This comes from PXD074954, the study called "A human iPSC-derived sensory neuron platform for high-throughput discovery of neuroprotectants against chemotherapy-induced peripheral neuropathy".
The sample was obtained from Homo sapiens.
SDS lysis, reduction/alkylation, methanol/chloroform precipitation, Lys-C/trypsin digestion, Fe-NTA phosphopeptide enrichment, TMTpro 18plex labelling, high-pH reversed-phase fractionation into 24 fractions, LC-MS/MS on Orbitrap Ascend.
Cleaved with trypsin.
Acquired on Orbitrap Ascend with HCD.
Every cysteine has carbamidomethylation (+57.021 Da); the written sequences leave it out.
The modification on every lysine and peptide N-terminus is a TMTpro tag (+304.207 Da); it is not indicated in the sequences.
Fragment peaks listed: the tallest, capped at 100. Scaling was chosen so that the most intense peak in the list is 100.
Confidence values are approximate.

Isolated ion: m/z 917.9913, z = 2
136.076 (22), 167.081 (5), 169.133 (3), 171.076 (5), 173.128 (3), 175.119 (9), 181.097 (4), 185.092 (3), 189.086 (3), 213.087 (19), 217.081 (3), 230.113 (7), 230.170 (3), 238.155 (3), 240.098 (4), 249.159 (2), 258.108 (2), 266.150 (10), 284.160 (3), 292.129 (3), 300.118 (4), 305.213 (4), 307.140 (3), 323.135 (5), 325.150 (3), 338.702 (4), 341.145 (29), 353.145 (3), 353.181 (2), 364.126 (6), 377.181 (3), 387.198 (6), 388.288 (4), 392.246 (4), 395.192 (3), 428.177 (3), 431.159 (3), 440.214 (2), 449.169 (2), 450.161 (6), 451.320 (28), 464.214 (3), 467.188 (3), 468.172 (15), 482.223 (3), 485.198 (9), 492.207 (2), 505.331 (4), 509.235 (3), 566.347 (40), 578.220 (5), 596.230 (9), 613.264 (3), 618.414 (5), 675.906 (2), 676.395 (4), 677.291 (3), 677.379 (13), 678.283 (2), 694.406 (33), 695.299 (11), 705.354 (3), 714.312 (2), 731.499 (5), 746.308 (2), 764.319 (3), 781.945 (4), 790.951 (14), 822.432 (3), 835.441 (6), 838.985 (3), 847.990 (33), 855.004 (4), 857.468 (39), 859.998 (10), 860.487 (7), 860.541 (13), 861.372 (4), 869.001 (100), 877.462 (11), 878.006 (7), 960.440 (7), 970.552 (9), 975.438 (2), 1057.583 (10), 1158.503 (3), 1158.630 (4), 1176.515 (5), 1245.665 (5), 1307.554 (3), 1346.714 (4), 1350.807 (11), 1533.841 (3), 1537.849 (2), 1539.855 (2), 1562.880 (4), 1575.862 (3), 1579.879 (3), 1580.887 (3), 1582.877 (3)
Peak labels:
175.12,y1 +R
387.20,y3 +PD
975.44,y8
392.25,b1 +S
505.33,b2 +L
618.41,b3 +L
731.50,b4 +L
860.54,b5 +E
877.46,y8-H3PO4
1350.81,b10-H3PO4
675.91,b10-H3PO4(2+)
1562.88,b12-H3PO4
781.95,b12-H3PO4(2+)
869.00,prec-H3PO4(2+)
305.21,cleaved tag
Putative peptide: SLLLEPPRGT[Phospho]PDR - 99%
PTMs: phosphorylation on T10
Elemental formula: C71[13C]7H133N20[15N]2O26P
Theoretical neutral mass: 1833.9675 Da
Error: +0.3 ppm
Share of listed intensity explained: 24%
Organism: Homo sapiens